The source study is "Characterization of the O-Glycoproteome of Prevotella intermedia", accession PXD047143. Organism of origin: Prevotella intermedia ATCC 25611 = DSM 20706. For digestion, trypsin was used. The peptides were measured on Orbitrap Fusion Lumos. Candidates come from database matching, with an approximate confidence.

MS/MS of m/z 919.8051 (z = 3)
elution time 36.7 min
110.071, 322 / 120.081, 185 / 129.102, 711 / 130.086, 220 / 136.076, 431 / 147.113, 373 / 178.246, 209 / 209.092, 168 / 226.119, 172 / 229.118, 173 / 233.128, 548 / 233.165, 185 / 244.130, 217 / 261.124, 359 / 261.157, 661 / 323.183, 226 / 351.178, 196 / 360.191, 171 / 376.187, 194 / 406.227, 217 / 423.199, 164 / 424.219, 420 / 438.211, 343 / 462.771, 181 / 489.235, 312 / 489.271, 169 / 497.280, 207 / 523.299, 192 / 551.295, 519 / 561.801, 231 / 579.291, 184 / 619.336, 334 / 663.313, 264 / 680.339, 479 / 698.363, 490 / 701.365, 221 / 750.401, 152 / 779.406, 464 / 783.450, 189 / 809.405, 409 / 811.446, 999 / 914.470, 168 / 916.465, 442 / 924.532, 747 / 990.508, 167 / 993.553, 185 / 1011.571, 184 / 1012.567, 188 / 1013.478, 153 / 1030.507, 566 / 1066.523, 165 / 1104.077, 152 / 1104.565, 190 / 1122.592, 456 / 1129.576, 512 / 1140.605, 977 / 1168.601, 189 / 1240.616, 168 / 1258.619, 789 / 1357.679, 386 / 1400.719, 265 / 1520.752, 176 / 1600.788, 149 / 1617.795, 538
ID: KGHDIFILSEPYVEVNHVQQYNK
ID confidence: 0.99
Modifications: none; Monoisotopic mass: 2756.3922 Da; Explained intensity: 90%; Bond coverage: 19 of 22; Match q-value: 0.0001
Labelled peaks:
b7	811.446
b10	1140.605
y10	1258.619
b8	924.532
y1-H2O	129.102
y2	261.157
y8	1030.507
internal PY-CO	233.128
y13	1617.795
b5	551.295
y9	1129.576
b6	698.363
y5	680.339
y6	779.406
b10-H2O	1122.592
y7	916.465
imm. Y	136.076
y3	424.219
y13^2	809.405
y11	1357.679
y1	147.113
internal PY	261.124
b4	438.211
b11^2	619.336
imm. H	110.071
internal EPYV	489.235
b12	1400.719
y5-NH3	663.313
b10-H2O^2	561.801
b3	323.183
y1-NH3	130.086
b7^2	406.227
y2-NH3	244.130
b9-H2O^2	497.280
internal VNH	351.178
internal DIF	376.187
a5	523.299
a7	783.450
b9 isotope	1012.567
b9-H2O	993.553
imm. F	120.081
b9	1011.571
b8^2	462.771
y12	1520.752
internal DI	229.118
internal PYV	360.191
internal DIFI	489.271
y10-H2O	1240.616
internal GHDI	423.199
y8-NH3	1013.478
b13^2	750.401
y13-NH3	1600.788